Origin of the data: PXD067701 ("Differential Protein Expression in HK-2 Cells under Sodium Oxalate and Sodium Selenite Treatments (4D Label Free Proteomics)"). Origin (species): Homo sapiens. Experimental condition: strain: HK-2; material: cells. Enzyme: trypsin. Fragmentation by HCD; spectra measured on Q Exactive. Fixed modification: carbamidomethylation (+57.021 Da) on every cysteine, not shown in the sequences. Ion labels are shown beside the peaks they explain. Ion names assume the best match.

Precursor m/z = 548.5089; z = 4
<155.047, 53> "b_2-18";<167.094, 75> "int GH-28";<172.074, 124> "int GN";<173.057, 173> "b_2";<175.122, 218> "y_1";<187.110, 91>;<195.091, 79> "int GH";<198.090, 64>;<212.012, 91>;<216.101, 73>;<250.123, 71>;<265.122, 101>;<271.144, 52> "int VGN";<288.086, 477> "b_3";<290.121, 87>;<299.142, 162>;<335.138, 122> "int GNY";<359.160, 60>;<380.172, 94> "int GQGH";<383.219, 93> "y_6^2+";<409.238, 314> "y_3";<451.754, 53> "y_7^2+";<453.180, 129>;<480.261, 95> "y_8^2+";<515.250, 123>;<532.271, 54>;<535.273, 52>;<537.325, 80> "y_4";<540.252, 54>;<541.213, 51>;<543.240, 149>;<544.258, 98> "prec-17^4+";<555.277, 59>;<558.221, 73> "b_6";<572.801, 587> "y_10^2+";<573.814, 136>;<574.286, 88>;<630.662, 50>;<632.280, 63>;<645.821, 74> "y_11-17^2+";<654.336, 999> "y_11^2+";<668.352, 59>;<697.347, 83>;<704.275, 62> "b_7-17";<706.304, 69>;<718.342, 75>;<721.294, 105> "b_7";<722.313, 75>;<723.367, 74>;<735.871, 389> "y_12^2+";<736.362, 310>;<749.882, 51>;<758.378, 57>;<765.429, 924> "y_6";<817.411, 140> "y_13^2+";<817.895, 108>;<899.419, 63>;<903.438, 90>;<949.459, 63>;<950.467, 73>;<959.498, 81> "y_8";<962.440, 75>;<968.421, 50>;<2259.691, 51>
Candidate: DGDVGNYYYGQGHPMKPHR
Match confidence: confident
Chemical formula: C96H135N29O29S; Calculated mass: 2189.9701 Da; Species: Homo sapiens